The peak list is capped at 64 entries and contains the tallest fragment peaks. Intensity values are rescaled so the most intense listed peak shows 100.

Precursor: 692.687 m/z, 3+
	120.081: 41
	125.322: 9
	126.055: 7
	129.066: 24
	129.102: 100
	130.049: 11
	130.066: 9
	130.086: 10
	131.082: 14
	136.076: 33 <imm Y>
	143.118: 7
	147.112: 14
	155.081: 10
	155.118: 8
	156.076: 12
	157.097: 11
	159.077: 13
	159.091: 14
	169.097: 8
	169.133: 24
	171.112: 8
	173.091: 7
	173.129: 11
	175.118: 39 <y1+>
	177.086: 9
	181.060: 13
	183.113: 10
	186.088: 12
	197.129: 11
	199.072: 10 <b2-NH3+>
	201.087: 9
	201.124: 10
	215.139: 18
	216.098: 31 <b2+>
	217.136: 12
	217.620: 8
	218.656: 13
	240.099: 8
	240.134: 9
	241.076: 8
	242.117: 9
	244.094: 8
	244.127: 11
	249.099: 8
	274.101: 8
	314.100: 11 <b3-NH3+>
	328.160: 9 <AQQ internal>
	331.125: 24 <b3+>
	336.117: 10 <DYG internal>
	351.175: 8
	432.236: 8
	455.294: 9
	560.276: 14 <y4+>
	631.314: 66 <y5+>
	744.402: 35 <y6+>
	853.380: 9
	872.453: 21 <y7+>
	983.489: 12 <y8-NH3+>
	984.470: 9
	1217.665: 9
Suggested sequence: SQDYGAKALAAQQLAEQQR [90%]
PTMs: none
Formula: C87H142N28O31
Calculated mass: 2075.0396 Da
Backbone bonds with an ion: 7 of 18
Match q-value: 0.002
Peptide ends: one end was not made by the enzyme
Residues whose order the peaks leave open: S1-Q2, Y4-Q12, E16-Q18

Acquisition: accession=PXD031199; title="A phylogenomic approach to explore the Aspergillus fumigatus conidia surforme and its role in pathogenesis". Conditions of this sample: material: conidial surface peptides (trypsin shaving); medium: potato dextrose agar. The peptides come from proteins digested with trypsin. Instrument used: Q Exactive HF.